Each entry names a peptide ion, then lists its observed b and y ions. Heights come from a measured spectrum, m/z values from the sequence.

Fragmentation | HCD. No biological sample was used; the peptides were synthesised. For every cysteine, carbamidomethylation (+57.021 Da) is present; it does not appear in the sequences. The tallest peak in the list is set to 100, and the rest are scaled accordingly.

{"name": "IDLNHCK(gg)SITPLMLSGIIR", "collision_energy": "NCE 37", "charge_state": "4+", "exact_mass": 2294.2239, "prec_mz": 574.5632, "mz": [175.119,229.118,288.203,401.287,458.309,545.341,584.304,593.304,598.298,648.822,658.425,697.348,753.335,753.890,789.465,819.411,902.549,999.602,1082.505,1195.589,1296.636], "intensity": [26.0,9.0,11.0,7.0,40.0,100.0,2.0,6.0,3.0,7.0,49.0,6.0,4.0,5.0,27.0,3.0,4.0,5.0,6.0,5.0,3.0], "ion": ["y1","b2","y2","y3","y4","y5","b14+++","b5","b9++","b10++","y6","b11++","b6","b12++","y7","b13++","y8","y9","b8","b9","b10"]}

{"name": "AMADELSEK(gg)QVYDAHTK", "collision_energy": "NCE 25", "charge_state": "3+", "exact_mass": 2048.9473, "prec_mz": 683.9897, "mz": [147.113,203.085,248.160,274.122,367.677,385.219,389.149,456.257,518.192,571.283,602.309,631.276,666.831,710.347,734.347,766.889,831.410,833.415,888.924,924.442,952.428,961.474,989.962,1203.612], "intensity": [5.0,26.0,3.0,4.0,3.0,3.0,3.0,5.0,2.0,6.0,5.0,3.0,4.0,21.0,25.0,14.0,14.0,11.0,40.0,100.0,4.0,9.0,4.0,2.0], "ion": ["y1","b2","y2","b3","y6++","y3","b4","y4","b5","y5","y9++","b6","y10++","y11++","y6","y12++","y13++","y7","y14++","y15++","b16++","y8","y16++","y9"]}

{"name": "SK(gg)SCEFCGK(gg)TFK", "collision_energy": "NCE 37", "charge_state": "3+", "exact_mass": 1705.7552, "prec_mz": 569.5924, "mz": [147.113,294.181,330.177,353.645,395.229,417.209,577.240,637.367,694.388,706.282,853.351,854.419,1001.487,1130.530], "intensity": [68.0,23.0,41.0,5.0,52.0,15.0,15.0,40.0,100.0,35.0,5.0,84.0,29.0,11.0], "ion": ["y1","y2","b2","b5++","y3","b3","b4","y4","y5","b5","b6","y6","y7","y8"]}